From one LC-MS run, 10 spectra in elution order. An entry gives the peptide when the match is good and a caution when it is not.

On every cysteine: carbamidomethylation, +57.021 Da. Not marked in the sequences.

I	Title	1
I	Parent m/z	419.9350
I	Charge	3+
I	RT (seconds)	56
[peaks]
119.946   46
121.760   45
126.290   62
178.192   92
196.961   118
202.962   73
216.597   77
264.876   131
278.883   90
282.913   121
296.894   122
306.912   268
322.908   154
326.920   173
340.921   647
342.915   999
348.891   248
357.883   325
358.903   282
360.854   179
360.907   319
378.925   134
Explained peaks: -
Best match: not identified

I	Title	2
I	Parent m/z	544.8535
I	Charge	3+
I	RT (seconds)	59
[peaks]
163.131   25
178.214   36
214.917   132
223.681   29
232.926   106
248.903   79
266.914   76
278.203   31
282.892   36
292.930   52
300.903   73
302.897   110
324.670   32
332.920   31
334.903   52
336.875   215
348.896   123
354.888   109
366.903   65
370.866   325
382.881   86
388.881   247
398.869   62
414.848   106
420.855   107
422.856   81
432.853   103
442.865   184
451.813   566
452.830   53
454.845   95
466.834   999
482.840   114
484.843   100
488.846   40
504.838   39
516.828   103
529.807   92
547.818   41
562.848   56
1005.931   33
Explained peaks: -
Best match: not identified

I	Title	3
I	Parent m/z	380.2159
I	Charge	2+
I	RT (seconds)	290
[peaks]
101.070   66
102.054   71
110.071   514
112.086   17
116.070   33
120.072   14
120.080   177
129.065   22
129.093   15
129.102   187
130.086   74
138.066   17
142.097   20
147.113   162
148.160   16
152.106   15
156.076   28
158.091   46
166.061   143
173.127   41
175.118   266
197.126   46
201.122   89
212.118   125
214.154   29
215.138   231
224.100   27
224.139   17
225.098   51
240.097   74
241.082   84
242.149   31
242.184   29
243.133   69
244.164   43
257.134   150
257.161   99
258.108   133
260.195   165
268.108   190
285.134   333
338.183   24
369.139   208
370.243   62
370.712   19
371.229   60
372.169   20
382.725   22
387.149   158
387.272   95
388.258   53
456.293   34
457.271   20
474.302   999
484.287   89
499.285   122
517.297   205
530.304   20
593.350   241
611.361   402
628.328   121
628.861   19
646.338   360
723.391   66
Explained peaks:
m/z 147.113: y1
m/z 260.195: y2
m/z 388.258: y4
m/z 517.297: y5
m/z 646.338: y6
m/z 243.133: b2
m/z 129.102: y1-H2O
m/z 130.086: y1-NH3
m/z 242.184: y2-H2O
m/z 370.243: y4-H2O
m/z 371.229: y4-NH3
m/z 499.285: y5-H2O
m/z 628.328: y6-H2O
m/z 215.138: a2
m/z 240.097: int(EAG-H2O)
m/z 242.149: int(AGI)
m/z 258.108: int(EAG)
m/z 387.149: int(EEAG)
m/z 102.054: Imm-E
Best match: LEEAGIK
Confidence in the match: fairly confident, 85%
PTMs: none | Calculated mass: 758.4174 Da | Explained intensity: 32%

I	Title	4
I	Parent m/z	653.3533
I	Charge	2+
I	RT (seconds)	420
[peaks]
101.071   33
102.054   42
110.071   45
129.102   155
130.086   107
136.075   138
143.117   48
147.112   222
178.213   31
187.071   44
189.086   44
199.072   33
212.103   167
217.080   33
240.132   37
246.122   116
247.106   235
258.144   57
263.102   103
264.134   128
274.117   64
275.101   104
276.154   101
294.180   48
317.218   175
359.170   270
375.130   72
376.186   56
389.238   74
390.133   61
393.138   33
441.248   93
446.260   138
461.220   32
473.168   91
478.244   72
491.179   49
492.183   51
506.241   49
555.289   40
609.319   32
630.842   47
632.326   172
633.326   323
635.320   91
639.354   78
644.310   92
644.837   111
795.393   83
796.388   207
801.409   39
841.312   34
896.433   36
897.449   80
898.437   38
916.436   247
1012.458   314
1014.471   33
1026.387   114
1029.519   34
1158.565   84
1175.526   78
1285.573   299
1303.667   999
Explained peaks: -
Best match: unassigned

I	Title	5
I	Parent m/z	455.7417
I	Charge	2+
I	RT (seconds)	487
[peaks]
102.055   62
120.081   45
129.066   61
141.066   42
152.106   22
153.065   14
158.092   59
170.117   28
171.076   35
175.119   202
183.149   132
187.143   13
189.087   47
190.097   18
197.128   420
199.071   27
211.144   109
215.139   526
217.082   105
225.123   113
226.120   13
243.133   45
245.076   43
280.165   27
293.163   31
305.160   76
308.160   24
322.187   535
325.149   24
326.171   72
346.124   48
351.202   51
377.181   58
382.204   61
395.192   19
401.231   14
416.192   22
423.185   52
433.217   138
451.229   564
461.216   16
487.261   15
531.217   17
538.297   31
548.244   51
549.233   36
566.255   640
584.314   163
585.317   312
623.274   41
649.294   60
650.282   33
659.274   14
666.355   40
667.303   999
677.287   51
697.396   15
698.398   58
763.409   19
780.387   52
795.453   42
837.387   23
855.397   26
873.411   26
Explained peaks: -
Best match: no confident match

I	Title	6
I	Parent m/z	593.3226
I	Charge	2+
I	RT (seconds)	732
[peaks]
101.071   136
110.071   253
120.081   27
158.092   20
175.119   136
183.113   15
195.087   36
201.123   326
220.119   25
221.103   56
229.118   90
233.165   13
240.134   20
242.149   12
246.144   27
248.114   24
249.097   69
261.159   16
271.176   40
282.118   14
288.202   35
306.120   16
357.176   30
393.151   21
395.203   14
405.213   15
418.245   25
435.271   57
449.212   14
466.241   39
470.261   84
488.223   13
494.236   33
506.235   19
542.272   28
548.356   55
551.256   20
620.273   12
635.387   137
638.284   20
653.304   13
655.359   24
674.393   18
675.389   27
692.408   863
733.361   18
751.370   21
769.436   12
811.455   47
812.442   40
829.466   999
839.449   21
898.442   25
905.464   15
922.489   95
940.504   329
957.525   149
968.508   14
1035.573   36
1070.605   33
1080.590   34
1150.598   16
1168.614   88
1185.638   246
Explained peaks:
m/z 175.119: y1
m/z 288.202: y2
m/z 435.271: y3
m/z 829.466: y6
m/z 357.176: b3
m/z 751.370: b6
m/z 898.442: b7
m/z 158.092: y1-NH3
m/z 271.176: y2-NH3
m/z 418.245: y3-NH3
m/z 811.455: y6-H2O
m/z 812.442: y6-NH3
m/z 940.504: y7-H2O
m/z 733.361: b6-H2O
m/z 1185.638: prec
m/z 233.165: int(FL-CO)
m/z 261.159: int(FL)
m/z 395.203: int(EKH)
m/z 542.272: int(EKHF)
m/z 110.071: Imm-H
m/z 120.081: Imm-F
Best match: NLEEKHFLR
Confidence in the match: tentative, 55%

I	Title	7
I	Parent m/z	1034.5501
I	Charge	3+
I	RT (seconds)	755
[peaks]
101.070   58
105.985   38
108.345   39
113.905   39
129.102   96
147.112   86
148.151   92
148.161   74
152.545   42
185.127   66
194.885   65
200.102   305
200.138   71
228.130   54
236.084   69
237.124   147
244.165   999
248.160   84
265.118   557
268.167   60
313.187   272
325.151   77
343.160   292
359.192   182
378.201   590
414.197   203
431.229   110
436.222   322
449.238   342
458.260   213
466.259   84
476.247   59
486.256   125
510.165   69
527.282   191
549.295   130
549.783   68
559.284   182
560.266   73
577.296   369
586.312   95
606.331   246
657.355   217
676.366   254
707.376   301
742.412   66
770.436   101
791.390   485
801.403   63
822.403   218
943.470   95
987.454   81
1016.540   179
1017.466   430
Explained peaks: -
Best match: no peptide assigned

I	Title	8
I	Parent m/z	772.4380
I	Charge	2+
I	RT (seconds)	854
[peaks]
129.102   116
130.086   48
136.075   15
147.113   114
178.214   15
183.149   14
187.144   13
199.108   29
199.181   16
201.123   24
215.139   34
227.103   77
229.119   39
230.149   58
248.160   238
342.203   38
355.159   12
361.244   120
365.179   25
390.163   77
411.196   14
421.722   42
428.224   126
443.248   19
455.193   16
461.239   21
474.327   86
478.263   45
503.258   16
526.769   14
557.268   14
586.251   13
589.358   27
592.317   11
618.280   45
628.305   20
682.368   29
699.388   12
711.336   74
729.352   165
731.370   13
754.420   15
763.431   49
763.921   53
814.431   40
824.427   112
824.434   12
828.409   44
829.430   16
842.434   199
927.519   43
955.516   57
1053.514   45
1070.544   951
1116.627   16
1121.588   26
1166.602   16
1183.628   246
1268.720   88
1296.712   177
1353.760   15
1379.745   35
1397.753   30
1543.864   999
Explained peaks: -
Best match: none found

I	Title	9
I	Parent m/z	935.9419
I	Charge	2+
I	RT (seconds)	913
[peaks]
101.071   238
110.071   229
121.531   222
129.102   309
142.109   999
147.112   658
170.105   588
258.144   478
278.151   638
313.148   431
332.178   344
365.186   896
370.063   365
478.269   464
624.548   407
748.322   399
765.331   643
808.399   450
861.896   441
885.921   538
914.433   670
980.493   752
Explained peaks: -
Best match: unassigned

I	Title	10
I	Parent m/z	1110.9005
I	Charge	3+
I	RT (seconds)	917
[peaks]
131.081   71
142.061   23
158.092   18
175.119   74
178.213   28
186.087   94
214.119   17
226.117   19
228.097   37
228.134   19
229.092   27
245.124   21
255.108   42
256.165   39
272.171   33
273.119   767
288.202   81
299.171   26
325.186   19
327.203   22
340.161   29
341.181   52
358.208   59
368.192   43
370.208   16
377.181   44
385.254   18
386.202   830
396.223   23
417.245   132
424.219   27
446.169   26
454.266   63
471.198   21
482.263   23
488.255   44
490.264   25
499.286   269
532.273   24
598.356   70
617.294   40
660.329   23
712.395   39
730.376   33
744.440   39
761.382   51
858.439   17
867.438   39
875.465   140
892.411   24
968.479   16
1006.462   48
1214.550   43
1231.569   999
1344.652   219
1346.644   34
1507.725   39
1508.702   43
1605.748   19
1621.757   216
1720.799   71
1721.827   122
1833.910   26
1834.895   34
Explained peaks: -
Best match: no reliable match

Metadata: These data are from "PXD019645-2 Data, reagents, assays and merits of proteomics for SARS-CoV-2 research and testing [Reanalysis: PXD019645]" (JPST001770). Protease used: trypsin. Instrument: Orbitrap Fusion Lumos.